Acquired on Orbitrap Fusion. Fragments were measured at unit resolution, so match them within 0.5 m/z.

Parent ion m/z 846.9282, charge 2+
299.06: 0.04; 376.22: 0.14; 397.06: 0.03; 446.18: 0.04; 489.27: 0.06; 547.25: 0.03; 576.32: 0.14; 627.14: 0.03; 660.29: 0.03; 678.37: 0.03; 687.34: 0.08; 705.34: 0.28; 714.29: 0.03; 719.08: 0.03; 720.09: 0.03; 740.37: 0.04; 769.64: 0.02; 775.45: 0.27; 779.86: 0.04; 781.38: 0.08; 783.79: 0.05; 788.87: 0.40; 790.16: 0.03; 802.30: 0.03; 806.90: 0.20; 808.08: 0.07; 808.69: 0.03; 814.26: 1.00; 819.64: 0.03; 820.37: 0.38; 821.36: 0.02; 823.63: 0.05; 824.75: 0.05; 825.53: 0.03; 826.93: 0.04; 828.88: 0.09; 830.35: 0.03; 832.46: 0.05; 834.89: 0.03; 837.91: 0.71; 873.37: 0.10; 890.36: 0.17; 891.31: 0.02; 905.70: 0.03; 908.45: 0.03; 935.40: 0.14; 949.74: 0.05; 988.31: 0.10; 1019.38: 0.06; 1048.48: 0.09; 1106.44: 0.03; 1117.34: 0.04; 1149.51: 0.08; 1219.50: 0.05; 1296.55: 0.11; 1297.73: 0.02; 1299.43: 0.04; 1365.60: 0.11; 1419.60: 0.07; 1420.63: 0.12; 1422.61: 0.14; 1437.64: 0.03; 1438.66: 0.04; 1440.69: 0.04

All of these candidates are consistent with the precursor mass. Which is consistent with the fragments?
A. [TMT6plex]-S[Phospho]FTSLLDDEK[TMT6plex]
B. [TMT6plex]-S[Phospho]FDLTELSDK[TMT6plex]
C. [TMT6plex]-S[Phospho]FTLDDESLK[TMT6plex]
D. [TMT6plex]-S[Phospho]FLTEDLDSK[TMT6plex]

The answer is C, [TMT6plex]-S[Phospho]FTLDDESLK[TMT6plex]. b and y ion matches: 5 for A, 6 for B, 13 for C and 6 for D.

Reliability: 99%
Ions assigned: [(376.22, "y1"), (397.06, "b1"), (446.18, "b2-98"), (489.27, "y2"), (547.25, "b3-98"), (576.32, "y3"), (627.14, "b3-18"), (660.29, "b4-98"), (687.34, "y4-18"), (705.34, "y4"), (740.37, "b4-18"), (775.45, "b5-98"), (802.30, "y5-18"), (820.37, "y5"), (821.36, "y5+i"), (837.91, "precursor-18^2"), (873.37, "b5"), (890.36, "b6-98"), (891.31, "b6-98+i"), (935.40, "y6"), (988.31, "b6"), (1019.38, "b7-98"), (1048.48, "y7"), (1106.44, "b8-98"), (1117.34, "b7"), (1149.51, "y8"), (1219.50, "b9-98"), (1296.55, "y9"), (1297.73, "y9+i"), (1299.43, "b9-18")]